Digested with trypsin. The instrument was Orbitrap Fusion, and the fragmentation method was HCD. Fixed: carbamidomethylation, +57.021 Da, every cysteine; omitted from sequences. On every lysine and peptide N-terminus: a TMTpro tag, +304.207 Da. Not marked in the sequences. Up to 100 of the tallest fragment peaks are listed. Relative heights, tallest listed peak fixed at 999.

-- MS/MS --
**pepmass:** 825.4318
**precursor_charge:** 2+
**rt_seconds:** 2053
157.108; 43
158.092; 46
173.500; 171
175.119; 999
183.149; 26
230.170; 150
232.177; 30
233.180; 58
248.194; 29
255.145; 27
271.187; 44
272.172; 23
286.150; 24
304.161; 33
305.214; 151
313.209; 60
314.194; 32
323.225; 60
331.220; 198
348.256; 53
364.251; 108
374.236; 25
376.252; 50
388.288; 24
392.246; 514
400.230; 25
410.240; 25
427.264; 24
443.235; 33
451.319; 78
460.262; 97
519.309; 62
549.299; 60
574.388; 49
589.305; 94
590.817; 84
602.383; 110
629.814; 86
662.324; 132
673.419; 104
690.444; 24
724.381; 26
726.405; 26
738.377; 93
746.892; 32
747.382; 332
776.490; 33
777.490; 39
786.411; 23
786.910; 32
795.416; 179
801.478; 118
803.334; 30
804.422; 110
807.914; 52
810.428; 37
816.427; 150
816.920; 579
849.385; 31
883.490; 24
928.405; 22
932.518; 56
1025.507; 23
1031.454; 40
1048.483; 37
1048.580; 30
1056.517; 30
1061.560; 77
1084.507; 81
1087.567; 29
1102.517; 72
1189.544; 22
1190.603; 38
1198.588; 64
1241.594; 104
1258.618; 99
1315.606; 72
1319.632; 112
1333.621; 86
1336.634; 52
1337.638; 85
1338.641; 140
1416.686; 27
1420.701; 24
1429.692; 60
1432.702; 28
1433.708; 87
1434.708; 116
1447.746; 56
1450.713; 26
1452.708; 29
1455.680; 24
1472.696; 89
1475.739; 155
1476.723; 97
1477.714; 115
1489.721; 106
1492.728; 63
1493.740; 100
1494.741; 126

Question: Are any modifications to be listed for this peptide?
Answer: No, there is none to report.

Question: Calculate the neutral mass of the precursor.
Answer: 1648.849 Da, from (m/z − 1.00728) × 2.

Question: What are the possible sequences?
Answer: {"SPLAQMEEERR": 0.99}

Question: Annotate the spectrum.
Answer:
y1 +R	175.119
y2 +R	331.220
y3 +E	460.262
y4 +E	589.305
y6 +ME	849.385
y8 +AQ	1048.483
y10 +PL	1258.618
y10 2+	629.814
b1 +S	392.246
b3 +PL	602.383
b4 +A	673.419
b5 +Q	801.478
b6 +M	932.518
b7 +E	1061.560
b8 +E	1190.603
b10 +ER	1475.739
b10 2+	738.377
y1-H2O	157.108
y1-NH3	158.092
y2-H2O	313.209
y2-NH3	314.194
y3-NH3	443.235
y8-NH3	1031.454
y10-NH3	1241.594
a1	364.251
a3	574.388
a10	1447.746
precursor-H2O 2+	816.427
precursor-NH3 2+	816.920
int. ER	286.150
int. PLAQ	410.240
intact tag	305.214

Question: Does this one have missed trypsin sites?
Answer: n = 1; after R10.

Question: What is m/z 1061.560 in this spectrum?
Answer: m/z: 1061.560 | Ion: b7 | Description: the first 7 residues (SPLAQME), charge 1+